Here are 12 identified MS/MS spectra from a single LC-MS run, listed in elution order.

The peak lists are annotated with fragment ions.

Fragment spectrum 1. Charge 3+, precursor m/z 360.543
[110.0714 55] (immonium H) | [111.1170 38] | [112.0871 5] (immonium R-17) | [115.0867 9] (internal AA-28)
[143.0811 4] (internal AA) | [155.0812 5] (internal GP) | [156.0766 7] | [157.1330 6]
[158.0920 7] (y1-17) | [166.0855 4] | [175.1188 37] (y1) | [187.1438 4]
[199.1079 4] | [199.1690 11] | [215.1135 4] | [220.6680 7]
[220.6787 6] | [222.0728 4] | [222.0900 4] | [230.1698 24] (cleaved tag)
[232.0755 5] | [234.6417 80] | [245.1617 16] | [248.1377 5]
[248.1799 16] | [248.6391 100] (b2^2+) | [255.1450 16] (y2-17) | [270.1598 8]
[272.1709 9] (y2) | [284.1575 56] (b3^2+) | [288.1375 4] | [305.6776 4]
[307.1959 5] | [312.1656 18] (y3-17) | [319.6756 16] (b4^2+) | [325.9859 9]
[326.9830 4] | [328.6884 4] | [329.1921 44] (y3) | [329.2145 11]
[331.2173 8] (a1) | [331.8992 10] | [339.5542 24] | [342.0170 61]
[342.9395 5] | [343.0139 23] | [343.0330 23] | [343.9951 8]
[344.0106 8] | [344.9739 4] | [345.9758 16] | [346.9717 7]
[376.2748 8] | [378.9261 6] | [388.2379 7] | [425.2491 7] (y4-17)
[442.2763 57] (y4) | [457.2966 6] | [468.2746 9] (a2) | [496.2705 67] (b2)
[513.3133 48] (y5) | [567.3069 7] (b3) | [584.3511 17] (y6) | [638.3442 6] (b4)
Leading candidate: [+229.1629]-EHAALGPR (99%)
Cleavages seen: 6 of 7
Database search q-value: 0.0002
Residues whose order the peaks leave open: E1-H2

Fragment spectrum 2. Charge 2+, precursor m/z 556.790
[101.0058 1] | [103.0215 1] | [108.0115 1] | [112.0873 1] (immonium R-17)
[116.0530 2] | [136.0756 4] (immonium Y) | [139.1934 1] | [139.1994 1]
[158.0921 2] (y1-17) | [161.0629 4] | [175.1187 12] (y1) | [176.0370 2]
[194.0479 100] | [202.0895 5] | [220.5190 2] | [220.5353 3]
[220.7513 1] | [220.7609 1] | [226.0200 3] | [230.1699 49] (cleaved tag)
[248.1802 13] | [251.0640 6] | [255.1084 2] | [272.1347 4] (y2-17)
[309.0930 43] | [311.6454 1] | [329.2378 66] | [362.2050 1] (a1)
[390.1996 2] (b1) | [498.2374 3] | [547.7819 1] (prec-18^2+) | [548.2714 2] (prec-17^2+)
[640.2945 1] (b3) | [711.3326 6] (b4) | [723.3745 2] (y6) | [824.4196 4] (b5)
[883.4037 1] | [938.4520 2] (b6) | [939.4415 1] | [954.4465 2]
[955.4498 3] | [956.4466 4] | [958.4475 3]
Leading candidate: [+229.1629]-C[+57.0215]YSAINR (90%)
Cleavages seen: 5 of 6
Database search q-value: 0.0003
Residues whose order the peaks leave open: Y2-S3

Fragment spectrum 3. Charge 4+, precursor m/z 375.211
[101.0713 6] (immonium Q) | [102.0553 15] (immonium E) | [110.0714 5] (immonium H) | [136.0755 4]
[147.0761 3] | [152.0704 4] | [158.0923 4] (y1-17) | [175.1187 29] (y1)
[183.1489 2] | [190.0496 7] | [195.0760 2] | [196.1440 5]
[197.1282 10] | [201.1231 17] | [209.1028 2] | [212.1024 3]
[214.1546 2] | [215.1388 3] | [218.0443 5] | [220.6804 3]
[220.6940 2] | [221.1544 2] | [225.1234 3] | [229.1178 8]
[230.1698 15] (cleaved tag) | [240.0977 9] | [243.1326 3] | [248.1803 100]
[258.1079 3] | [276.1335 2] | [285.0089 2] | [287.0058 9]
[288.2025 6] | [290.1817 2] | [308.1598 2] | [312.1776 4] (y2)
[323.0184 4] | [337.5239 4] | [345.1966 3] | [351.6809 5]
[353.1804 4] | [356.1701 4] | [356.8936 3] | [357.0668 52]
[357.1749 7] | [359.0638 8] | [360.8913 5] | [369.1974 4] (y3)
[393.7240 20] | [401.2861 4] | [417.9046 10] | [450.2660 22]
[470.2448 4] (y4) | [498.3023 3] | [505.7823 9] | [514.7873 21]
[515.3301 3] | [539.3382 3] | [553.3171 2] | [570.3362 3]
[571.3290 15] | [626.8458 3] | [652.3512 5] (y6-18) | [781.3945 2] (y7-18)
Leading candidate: [+229.1629]-VEQLELSTGHR (90%)
Cleavages seen: 4 of 10
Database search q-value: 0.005
Residues whose order the peaks leave open: V1-S7

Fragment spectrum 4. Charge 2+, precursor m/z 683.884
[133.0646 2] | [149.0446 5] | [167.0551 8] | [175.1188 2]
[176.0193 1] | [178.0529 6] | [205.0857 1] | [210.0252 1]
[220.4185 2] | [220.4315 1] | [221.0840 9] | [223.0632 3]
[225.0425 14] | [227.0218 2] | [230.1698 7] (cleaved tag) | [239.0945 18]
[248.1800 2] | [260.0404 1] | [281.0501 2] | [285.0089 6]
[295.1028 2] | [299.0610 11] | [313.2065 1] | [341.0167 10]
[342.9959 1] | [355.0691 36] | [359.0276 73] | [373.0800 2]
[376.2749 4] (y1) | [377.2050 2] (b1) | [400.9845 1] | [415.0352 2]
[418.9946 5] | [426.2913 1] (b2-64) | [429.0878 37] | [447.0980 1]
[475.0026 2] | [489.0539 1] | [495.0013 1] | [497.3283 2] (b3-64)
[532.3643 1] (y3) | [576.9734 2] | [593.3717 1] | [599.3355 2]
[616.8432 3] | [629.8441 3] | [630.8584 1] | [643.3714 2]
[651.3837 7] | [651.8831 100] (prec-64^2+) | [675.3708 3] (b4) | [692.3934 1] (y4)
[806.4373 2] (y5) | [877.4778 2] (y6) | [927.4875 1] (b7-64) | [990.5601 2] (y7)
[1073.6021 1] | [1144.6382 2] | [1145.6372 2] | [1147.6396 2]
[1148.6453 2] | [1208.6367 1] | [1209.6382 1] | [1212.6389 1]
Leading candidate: [+229.1629]-M[+15.9949]LANC[+57.0215]GVK[+229.1629] (90%)
Cleavages seen: 6 of 7
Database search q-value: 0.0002
Residues whose order the peaks leave open: G6-V7

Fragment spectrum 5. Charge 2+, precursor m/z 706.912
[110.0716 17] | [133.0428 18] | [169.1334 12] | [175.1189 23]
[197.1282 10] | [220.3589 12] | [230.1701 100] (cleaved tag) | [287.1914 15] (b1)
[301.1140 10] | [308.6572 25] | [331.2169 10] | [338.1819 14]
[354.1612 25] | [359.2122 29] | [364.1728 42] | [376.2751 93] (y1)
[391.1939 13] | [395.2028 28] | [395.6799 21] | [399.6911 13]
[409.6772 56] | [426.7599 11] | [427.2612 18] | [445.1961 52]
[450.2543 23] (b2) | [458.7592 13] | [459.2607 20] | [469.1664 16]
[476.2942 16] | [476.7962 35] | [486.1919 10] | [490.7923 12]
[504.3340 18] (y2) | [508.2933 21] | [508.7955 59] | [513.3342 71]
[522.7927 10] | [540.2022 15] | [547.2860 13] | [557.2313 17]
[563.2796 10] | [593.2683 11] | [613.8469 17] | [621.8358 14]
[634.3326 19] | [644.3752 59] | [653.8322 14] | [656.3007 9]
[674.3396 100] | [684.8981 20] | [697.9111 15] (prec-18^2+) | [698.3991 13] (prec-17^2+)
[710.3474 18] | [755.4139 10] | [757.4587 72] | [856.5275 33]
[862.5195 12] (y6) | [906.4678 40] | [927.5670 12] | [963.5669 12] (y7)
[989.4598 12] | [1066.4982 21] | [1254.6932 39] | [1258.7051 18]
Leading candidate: [+229.1629]-GYTGSTLQK[+229.1629] (90%)
Cleavages seen: 5 of 8
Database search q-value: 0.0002
Residues whose order the peaks leave open: G4-L7

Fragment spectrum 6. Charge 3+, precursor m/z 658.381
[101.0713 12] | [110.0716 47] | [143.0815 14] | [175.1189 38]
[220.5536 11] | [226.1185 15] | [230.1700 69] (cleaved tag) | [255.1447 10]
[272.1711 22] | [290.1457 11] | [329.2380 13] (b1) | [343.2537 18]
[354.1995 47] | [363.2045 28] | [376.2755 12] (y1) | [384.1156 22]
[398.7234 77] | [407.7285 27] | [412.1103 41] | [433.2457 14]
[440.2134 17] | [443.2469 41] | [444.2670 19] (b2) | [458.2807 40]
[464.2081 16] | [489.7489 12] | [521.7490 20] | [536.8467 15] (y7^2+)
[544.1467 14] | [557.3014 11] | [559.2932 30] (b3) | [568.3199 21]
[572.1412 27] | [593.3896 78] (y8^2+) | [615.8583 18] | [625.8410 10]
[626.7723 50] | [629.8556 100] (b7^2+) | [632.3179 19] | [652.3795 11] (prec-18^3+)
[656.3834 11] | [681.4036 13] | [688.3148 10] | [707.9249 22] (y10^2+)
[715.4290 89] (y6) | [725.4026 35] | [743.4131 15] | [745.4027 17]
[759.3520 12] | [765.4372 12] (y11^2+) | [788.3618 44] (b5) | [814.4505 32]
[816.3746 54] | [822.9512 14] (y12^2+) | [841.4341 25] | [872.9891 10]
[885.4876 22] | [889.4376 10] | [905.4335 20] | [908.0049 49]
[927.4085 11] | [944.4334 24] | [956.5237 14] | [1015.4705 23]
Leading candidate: [+229.1629]-VDDNDLK[+229.1629]PGGAGK[+229.1629] (99%)
Cleavages seen: 7 of 12
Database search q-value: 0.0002
Residues whose order the peaks leave open: N4-D5, P8-G12

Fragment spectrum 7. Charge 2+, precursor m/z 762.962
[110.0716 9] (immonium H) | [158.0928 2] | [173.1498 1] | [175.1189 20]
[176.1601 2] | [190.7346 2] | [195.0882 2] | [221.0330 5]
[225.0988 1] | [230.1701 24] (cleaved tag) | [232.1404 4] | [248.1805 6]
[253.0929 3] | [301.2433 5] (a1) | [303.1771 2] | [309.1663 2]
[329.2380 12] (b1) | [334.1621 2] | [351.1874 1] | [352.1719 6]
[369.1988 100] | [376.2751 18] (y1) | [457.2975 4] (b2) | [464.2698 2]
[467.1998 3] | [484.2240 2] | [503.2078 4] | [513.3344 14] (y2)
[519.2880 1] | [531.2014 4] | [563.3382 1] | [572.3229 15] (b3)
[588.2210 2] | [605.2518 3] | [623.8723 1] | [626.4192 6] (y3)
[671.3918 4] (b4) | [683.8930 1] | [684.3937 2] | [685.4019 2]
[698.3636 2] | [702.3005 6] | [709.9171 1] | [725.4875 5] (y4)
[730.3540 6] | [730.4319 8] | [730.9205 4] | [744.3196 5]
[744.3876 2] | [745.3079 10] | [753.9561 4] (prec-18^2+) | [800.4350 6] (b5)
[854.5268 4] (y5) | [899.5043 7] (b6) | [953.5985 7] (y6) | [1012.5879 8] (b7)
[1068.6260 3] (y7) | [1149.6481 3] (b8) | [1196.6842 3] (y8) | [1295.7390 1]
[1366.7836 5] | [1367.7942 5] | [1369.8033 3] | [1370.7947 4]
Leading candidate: [+229.1629]-VQDVEVIHK[+229.1629] (99%)
Cleavages seen: 8 of 8
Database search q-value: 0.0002
Residues whose order the peaks leave open: none

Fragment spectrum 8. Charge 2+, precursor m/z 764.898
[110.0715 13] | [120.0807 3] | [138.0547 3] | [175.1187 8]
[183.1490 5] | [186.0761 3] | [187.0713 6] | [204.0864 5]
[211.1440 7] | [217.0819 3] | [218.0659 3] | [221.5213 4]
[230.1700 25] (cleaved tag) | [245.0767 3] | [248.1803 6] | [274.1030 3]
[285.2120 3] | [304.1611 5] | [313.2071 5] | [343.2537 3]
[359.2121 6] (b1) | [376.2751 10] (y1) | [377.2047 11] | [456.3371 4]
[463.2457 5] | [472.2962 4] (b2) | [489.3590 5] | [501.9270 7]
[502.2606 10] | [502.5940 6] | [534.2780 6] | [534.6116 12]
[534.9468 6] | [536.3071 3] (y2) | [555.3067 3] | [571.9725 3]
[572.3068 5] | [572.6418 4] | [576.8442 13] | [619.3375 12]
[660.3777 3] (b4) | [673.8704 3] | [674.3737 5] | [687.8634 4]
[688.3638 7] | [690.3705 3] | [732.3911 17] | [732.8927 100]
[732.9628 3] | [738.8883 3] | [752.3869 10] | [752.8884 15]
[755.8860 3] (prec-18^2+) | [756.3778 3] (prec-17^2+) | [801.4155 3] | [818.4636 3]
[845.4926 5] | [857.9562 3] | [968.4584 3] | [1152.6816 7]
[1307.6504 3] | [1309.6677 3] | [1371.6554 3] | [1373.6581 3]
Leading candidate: [+229.1629]-ELTSWM[+15.9949]C[+57.0215]K[+229.1629] (90%)
Cleavages seen: 5 of 7
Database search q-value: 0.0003
Residues whose order the peaks leave open: T3-S4, W5-M6

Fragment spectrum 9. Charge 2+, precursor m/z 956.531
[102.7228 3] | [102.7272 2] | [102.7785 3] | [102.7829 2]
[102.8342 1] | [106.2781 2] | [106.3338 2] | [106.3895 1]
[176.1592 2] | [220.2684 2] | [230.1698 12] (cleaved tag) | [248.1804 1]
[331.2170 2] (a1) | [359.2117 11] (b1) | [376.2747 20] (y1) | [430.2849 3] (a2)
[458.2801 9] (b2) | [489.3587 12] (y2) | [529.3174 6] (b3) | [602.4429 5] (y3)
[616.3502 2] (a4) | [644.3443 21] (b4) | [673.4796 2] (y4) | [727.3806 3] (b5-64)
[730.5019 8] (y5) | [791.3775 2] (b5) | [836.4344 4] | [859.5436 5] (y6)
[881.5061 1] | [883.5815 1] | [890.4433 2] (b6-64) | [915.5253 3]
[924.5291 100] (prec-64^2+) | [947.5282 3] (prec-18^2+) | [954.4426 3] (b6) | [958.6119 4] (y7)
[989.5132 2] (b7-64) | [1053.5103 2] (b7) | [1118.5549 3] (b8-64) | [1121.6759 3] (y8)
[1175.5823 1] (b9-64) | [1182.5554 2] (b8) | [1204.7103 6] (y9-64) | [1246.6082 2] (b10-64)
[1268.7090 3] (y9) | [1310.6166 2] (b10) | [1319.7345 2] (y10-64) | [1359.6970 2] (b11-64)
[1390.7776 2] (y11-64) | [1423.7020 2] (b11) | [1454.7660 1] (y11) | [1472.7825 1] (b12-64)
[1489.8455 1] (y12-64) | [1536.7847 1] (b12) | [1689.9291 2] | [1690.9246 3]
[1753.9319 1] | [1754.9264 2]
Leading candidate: [+229.1629]-EVADM[+15.9949]YVEGAILK[+229.1629] (99%)
Cleavages seen: 12 of 12
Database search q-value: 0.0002
Residues whose order the peaks leave open: none

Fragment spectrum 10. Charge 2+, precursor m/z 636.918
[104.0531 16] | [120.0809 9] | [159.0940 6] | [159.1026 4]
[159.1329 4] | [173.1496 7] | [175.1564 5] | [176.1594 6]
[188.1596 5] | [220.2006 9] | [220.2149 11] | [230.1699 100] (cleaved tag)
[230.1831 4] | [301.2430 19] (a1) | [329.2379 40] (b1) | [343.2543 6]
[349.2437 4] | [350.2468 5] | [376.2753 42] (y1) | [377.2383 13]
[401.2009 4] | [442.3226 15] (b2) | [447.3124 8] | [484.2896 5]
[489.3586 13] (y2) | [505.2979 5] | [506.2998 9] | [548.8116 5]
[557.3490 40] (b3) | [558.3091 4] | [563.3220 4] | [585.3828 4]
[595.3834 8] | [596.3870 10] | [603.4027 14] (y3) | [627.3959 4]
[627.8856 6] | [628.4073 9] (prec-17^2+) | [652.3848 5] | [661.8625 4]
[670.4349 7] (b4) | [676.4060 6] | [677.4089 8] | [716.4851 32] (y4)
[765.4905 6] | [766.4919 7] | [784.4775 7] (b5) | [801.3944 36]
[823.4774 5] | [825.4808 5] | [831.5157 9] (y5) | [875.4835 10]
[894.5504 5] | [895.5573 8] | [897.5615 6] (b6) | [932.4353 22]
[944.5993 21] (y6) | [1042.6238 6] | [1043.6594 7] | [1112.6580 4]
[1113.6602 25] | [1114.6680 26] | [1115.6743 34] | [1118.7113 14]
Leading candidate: [+229.1629]-VLDINLK[+229.1629] (99%)
Cleavages seen: 6 of 6
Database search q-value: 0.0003
Residues whose order the peaks leave open: none

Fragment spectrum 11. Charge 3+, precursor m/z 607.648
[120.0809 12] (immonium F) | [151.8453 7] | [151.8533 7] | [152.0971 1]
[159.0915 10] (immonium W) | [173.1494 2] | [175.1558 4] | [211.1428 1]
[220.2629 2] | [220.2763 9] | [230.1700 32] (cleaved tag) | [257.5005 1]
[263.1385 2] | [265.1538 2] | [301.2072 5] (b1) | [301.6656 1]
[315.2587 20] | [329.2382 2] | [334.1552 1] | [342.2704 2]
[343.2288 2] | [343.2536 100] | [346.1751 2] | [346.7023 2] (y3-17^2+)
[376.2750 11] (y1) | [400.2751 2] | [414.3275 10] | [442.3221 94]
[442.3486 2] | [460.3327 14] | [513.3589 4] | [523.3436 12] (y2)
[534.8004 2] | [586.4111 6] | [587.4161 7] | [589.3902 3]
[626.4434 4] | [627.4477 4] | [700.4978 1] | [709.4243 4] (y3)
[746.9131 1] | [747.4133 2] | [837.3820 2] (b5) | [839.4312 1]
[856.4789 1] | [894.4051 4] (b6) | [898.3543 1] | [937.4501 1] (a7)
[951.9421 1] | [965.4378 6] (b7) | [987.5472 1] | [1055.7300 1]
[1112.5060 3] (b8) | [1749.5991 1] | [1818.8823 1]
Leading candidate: [+229.1629]-AYEEDGAFWFK[+229.1629] (99%)
Cleavages seen: 7 of 10
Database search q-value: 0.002
Residues whose order the peaks leave open: Y2-D5

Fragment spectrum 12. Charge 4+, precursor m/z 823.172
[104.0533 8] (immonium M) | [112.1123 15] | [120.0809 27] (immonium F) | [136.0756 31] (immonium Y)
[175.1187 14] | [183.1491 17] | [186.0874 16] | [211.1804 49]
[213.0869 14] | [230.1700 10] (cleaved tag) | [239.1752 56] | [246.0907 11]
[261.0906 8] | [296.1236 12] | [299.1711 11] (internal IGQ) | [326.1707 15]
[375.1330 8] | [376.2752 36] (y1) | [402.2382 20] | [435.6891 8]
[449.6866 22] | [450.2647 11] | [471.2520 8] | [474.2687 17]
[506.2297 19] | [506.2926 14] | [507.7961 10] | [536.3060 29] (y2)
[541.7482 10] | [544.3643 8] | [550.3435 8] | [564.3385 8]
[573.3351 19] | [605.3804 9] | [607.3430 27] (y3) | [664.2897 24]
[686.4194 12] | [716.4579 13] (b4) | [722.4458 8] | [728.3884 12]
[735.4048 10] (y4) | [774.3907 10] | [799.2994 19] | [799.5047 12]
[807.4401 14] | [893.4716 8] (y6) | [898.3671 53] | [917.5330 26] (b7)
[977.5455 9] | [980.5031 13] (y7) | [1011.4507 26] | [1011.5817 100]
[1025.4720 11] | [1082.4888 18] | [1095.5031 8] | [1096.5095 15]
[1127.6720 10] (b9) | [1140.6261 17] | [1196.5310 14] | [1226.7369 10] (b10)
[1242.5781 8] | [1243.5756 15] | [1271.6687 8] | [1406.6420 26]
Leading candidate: [+229.1629]-IM[+15.9949]LIGSGPIVIGQAC[+57.0215]EFDYSGTQAC[+57.0215]K[+229.1629] (90%)
Cleavages seen: 10 of 25
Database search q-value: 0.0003
Residues whose order the peaks leave open: I1-I4, G5-G7, P8-I9, I11-Y19, G21-T22

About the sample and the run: Sample origin: Oceanidesulfovibrio marinus. The sample was digested using trypsin. The measurements used Q Exactive Plus as the mass spectrometer and HCD for fragmentation.